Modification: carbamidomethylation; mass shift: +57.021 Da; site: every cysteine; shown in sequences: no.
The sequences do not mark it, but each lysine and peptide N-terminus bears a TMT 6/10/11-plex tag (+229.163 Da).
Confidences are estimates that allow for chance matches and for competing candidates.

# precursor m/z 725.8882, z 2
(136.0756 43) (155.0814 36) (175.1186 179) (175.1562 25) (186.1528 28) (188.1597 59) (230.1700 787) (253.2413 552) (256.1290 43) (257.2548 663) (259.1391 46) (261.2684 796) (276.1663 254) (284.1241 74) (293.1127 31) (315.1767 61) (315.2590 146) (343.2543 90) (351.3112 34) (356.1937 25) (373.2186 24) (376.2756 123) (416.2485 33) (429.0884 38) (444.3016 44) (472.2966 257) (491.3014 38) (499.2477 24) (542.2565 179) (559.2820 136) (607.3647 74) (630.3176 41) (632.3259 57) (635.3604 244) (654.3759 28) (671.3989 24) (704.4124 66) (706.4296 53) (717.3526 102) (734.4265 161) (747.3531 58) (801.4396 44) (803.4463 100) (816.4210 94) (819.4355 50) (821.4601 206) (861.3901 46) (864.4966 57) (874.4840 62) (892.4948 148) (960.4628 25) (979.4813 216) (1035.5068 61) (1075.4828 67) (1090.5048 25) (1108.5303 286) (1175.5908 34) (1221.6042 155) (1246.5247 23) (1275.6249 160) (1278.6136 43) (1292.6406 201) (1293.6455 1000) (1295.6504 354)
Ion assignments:
y1: 175.12
y2: 276.17
y5: 559.28
y6: 630.32
y7: 717.35
y8: 816.42
y9: 979.48
y10: 1108.53
b1: 343.25
b2: 472.30
b3: 635.36
b4: 734.43
b5: 821.46
b6: 892.49
y2-NH3: 259.14
y5-NH3: 542.26
b5-H2O: 803.45
b6-H2O: 874.48
a1: 315.26
a2: 444.30
a3: 607.36
a4: 706.43
a6: 864.50
int(SAP): 256.13
int(PGE): 284.12
immonium Y: 136.08
intact tag: 230.17
Candidates, best first:
* IEYVSAPGETR [0.99]
Mods: only the fixed ones
Monoisotopic mass: 1449.7666 Da
Intensity explained: 45%
Backbone bonds with an ion: 8 of 10
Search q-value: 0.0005
Protein's organism: Mytilus galloprovincialis
Measured neutral mass: 1449.762 Da

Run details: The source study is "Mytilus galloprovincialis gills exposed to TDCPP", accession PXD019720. In terms of species, the sample is from Mytilus galloprovincialis. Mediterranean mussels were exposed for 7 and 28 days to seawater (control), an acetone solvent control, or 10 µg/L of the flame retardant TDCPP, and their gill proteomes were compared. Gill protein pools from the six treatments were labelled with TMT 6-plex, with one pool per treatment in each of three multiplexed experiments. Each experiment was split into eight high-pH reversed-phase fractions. Sample conditions: run type: fraction series; material: gills; mixed conditions: control, solvent control (acetone) and TDCPP 10 µg/L at 7 and 28 days; extract: high pH reversed-phase peptide fraction; fraction: fraction 3. The protein sample was treated with trypsin for digestion. Acquired on LTQ Orbitrap Elite.